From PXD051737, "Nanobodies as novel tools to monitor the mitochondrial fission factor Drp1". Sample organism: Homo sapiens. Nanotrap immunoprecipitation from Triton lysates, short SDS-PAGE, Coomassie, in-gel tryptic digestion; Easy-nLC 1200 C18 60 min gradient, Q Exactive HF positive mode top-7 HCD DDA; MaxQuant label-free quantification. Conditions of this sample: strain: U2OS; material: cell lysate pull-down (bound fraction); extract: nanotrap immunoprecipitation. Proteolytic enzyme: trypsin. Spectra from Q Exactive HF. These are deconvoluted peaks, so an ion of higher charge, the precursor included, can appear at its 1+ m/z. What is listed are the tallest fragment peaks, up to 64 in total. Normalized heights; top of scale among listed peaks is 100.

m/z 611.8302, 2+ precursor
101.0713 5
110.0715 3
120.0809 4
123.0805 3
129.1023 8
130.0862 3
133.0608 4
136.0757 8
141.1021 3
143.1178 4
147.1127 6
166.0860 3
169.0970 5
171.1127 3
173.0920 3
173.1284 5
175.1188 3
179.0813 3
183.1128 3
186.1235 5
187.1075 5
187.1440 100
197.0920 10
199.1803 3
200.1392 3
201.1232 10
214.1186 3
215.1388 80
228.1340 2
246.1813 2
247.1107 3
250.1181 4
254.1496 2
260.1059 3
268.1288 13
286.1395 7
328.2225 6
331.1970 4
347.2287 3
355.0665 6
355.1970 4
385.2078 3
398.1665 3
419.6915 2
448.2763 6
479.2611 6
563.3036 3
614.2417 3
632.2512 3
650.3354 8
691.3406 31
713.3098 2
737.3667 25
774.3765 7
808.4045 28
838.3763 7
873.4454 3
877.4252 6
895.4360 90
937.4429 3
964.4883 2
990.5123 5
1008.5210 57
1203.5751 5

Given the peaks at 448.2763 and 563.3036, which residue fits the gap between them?
Gap: 115.0273 | Match: aspartate (D) | Residue mass: 115.0269

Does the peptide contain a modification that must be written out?
None to report.

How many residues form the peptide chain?
The peptide has 12 residues.

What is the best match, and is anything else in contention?
TLISASSDTTVK
Assignment confidence: firm

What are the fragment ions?
* 147.1127 = y1
* 246.1813 = y2
* 347.2287 = y3
* 448.2763 = y4
* 563.3036 = y5
* 650.3354 = y6
* 737.3667 = y7
* 808.4045 = y8
* 895.4360 = y9
* 1008.5210 = y10
* 215.1388 = b2
* 328.2225 = b3
* 129.1023 = y1-H2O
* 130.0862 = y1-NH3
* 877.4252 = y9-H2O
* 990.5123 = y10-H2O
* 187.1440 = a2
* 173.1284 = int. IS-CO
* 183.1128 = int. IS-H2O
* 201.1232 = int. IS

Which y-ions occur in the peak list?
y1, y2, y3, y4, y5, y6, y7, y8, y9 and y10.

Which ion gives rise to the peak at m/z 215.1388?
What appears at m/z 215.1388 is b2, namely the first 2 residues (TL), charge 1+.

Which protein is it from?
WD repeat-containing protein 48 (WDR48, Q8TAF3), residues 89 to 100.